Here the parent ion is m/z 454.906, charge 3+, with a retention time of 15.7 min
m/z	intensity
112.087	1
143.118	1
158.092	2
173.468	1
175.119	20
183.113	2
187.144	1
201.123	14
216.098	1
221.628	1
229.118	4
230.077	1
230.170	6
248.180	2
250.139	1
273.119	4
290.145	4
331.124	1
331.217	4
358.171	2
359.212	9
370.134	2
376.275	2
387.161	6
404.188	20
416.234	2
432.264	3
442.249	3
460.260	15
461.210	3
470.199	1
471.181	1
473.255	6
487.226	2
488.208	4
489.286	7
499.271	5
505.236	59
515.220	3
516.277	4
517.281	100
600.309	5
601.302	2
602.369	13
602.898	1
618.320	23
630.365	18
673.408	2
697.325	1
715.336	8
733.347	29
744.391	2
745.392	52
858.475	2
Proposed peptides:
1) (+229.16)-ETGIDLTNDR: confident, 99%
Calculated mass: 1361.6990 Da | Matched intensity: 91% | Bond coverage: 9 of 9 | From protein: Iron-sulfur cluster biogenesis chaperone, mitochondrial (CTHT_0033740, G0S5V3) | Position in protein: 281-290 | Species: Chaetomium thermophilum | Measured neutral mass: 1361.696 Da | Stretches of unproven order: none
Labelled peaks: 175.119 is y1, 290.145 is y2, 404.188 is y3, 505.236 is y4, 618.320 is y5, 733.347 is y6, 359.212 is b1, 460.260 is b2, 517.281 is b3, 630.365 is b4, 745.392 is b5, 858.475 is b6, 158.092 is y1-NH3, 273.119 is y2-NH3, 387.161 is y3-NH3, 487.226 is y4-H2O, 488.208 is y4-NH3, 600.309 is y5-H2O, 715.336 is y6-H2O, 358.171 is y6-H2O²⁺, 442.249 is b2-H2O, 499.271 is b3-H2O, 331.217 is a1, 432.264 is a2, 489.286 is a3, 602.369 is a4, 201.123 is int. ID-CO, 216.098 is int. TN, 229.118 is int. ID, 230.077 is int. ND, 331.124 is int. TND, 112.087 is imm(R-NH3), 230.170 is intact tag

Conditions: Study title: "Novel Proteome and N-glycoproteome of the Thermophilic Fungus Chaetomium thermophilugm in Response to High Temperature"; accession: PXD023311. Sample source (organism): Thermochaetoides thermophila. Recorded for this sample: strain: CGMCC 3.17990; material: mycelium; medium: CCM medium; time: 3 days growth; temperature: 30, 50 and 55 °C mixed in one TMT set; fraction: 1. Digested with trypsin. MS instrument: Q Exactive Plus | fragmentation: HCD.